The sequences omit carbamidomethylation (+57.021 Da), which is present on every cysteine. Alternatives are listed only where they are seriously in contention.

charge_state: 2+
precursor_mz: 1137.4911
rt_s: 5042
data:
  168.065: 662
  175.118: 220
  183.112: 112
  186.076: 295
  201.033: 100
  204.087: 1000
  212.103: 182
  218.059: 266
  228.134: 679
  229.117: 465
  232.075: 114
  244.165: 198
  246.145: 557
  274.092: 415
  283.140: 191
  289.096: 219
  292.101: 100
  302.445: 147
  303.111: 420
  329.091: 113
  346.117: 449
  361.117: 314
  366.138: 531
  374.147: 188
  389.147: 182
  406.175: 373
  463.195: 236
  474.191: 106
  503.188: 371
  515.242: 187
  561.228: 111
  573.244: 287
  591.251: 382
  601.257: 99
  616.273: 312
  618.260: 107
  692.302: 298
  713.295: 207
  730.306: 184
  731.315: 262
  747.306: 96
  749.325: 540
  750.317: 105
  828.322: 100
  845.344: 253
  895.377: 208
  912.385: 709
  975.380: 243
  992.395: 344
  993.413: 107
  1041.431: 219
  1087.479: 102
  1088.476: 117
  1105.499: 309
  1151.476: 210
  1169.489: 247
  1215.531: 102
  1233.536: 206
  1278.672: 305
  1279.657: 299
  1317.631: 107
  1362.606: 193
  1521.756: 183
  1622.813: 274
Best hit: AACAQ(+0.98)LNDFLQEYGTQGCQV
Confidence in the match: secure
Monoisotopic mass: 2272.9729 Da
Error: -2.3 ppm
Precursor neutral mass: 2272.968 Da
Fragment matches: 246.145 (y2); 406.175 (y3); 463.195 (y4); 591.251 (y5); 692.302 (y6); 749.325 (y7); 912.385 (y8); 1041.431 (y9); 1169.489 (y10); 303.111 (b3); 374.147 (b4); 503.188 (b5); 616.273 (b6); 730.306 (b7); 845.344 (b8); 992.395 (b9); 1105.499 (b10); 1233.536 (b11); 1362.606 (b12); 228.134 (y2-H2O); 229.117 (y2-NH3); 389.147 (y3-NH3); 731.315 (y7-H2O); 1151.476 (y10-H2O); 713.295 (b7-NH3); 828.322 (b8-NH3); 975.380 (b9-NH3); 1087.479 (b10-H2O); 1088.476 (b10-NH3); 1215.531 (b11-H2O); 218.059 (internal GC); 232.075 (internal AC); 289.096 (internal CQ); 346.117 (internal QGC); 361.117 (internal CAQ(+0.98))

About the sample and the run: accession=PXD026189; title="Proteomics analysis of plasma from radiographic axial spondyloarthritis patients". Source species: Homo sapiens. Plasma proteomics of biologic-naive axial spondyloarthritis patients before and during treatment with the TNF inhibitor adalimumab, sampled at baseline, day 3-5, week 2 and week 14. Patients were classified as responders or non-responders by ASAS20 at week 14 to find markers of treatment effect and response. Proteins were digested with trypsin. The experiment used Q Exactive HF as its mass spectrometer.